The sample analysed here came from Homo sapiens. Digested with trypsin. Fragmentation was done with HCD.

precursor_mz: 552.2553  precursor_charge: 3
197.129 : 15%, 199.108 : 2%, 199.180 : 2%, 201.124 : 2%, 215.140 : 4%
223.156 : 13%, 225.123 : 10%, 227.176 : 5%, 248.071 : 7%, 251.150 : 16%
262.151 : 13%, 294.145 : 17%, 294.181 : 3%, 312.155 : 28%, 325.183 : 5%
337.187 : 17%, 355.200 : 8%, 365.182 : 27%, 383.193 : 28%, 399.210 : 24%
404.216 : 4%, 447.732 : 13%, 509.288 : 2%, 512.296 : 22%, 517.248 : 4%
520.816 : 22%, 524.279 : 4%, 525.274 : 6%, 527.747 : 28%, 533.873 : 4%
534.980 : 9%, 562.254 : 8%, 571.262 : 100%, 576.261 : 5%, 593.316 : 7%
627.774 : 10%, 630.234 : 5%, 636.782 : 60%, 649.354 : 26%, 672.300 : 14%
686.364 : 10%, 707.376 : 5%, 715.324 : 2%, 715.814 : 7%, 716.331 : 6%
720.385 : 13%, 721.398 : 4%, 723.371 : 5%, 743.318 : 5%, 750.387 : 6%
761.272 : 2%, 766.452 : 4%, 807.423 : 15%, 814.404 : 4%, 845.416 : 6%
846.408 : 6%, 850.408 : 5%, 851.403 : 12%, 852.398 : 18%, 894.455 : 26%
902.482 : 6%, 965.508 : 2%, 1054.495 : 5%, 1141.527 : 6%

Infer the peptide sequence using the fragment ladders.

Precursor neutral mass is 1653.744 Da (m/z 552.2553, charge state 3+).

y series | from C-terminus | start H2O + H+ (19.018):
y2 262.151: +243.133 = a gap that may be D + K, or R + S (this step gives no order)
y3 399.210: +137.059 = H
y4 512.296: +113.086 = L/I
y5 649.354: +137.058 = H
y6 720.385: +71.031 = A
y7 807.423: +87.038 = S
y8 894.455: +87.032 = S
y9 1054.495: +160.040 = C(+57.02)
y10 1141.527: +87.032 = S
Between the last y ion and the whole peptide (MH+): 513.22 = a stretch of undetermined residues

Here is the b series, read from the N-terminus and starting from a proton (1.007):
b ion 225.123: +224.116 = a stretch of undetermined residues
b ion 312.155: +87.032 = S
b ion 383.193: +71.038 = A

From b 383.193, y 1141.527 and the neutral mass: 131.04 = M

Combined: (224.116 Da)SAMSC[Carbamidomethyl]SSAHLH(243.133 Da). These steps give only the mass of each gap. L stands for leucine or isoleucine, which have the same mass.

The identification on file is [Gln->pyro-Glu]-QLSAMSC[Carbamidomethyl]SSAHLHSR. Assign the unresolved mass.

The gap of 224.116 is [Gln->pyro-Glu]-QL, calculated 224.116.
The gap of 243.133 is SR, calculated 243.133.
Calculated mass 1653.735 Da; observed 1653.744 Da.

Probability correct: 0.99
Marked peaks: a2 (197.13); LS internal (201.12); HL-CO internal (223.16); b2 (225.12); SC[Carbamidomethyl] internal (248.07); HL internal (251.15); y2 (262.15); b3-H2O (294.15); b3 (312.16); y5^2 (325.18); a4 (355.20); b4-H2O (365.18); b4 (383.19); y3 (399.21); y7^2 (404.22); y8^2 (447.73); y4 (512.30); y9^2 (527.75); y10-H2O^2 (562.25); y10^2 (571.26); y11-H2O^2 (627.77); y11^2 (636.78); y5 (649.35); y12^2 (672.30); y13^2 (715.81); y6 (720.39); y7 (807.42); y8 (894.46); y9 (1054.50); y10 (1141.53)